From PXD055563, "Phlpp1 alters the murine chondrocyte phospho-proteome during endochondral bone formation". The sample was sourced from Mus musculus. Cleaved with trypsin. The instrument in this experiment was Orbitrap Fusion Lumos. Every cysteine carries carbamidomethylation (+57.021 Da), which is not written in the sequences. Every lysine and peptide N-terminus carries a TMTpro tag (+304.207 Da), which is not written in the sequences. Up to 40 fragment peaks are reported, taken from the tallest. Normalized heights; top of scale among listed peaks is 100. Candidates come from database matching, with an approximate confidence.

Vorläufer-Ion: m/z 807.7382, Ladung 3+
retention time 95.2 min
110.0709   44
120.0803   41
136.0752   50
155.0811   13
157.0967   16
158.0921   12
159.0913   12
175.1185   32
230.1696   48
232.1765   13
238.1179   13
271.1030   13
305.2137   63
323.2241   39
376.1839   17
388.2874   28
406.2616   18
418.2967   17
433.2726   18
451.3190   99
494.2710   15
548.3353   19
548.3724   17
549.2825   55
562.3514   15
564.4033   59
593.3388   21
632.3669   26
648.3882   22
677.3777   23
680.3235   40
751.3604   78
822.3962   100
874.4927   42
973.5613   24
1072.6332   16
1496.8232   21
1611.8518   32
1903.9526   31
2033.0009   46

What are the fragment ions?
136.0752 -> Imm-Y; 305.2137 -> tag ion; 406.2616 -> a1; 549.2825 -> b2; 677.3777 -> int EKD; 680.3235 -> b3; 751.3604 -> b4; 822.3962 -> b5; 1496.8232 -> b8; 1611.8518 -> b9; 1903.9526 -> b11; 2033.0009 -> b12

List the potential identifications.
{"EDMAALEKDYEEVGVD": "confident"}

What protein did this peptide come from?
Tubulin alpha-1A chain (Tuba1a, P68369), residues 423 to 438 (other genes whose proteins hold it: 1).

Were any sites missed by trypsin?
Missed after K8; count 1.

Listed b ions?
b2, b3, b4, b5, b8, b9, b11 and b12.